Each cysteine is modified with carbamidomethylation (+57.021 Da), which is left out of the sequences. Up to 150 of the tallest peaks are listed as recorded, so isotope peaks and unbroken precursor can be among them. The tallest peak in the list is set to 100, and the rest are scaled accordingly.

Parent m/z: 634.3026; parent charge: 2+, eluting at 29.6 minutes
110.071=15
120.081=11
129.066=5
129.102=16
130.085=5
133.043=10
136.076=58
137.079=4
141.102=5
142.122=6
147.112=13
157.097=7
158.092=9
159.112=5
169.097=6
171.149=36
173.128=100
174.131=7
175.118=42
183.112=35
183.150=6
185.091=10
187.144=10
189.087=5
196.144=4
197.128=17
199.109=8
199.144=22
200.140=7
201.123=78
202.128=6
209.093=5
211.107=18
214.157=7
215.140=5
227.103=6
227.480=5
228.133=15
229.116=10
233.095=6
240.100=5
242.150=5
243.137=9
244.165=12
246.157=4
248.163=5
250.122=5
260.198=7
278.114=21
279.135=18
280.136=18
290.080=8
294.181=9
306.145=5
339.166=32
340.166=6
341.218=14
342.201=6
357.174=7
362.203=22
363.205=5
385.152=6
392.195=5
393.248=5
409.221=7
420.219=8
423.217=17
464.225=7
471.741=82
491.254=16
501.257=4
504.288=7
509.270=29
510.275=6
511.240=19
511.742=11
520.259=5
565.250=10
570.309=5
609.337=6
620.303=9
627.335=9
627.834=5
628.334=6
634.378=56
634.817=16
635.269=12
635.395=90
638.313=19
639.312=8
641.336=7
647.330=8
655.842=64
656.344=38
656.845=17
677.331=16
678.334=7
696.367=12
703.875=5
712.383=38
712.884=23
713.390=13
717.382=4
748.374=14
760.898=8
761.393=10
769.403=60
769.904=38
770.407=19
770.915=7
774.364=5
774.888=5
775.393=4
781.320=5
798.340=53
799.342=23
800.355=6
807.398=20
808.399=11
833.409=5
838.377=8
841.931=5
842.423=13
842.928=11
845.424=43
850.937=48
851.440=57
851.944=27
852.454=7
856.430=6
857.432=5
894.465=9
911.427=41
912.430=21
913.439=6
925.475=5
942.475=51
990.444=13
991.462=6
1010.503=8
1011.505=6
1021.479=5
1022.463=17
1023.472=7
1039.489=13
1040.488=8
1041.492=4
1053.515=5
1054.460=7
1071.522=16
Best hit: LENYIQDNMK [good]
Modified residues: none
Formula: C54H86N14O19S
Error: -0.6 ppm
Matched intensity: 11%
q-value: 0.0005
Protein: Angiopoietin-2 (ANGPT2, O77802)
Measured neutral mass: 1266.591 Da
Assignments: y1 at 147.112, y3 at 392.195, y6 at 748.374, y7 at 911.427, b2 at 243.137, b3 at 357.174, b6 at 761.393, b8 at 990.444, y1-H2O at 129.102, y1-NH3 at 130.085, b3-H2O at 339.166, a2 at 215.140, immonium Y at 136.076, immonium Y iso1 at 137.079, b3-H2O iso1 at 340.166, y7 iso1 at 912.430, y7 iso2 at 913.439

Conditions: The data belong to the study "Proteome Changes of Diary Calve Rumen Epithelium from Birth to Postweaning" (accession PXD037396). Taxonomy: Bos taurus. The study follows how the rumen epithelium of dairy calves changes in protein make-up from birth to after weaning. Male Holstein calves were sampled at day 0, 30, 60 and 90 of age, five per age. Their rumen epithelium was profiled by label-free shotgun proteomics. Recorded for this sample: strain: Holstein; material: rumen epithelium. Digestion enzyme: trypsin. Spectra were recorded on Q Exactive HF using HCD fragmentation.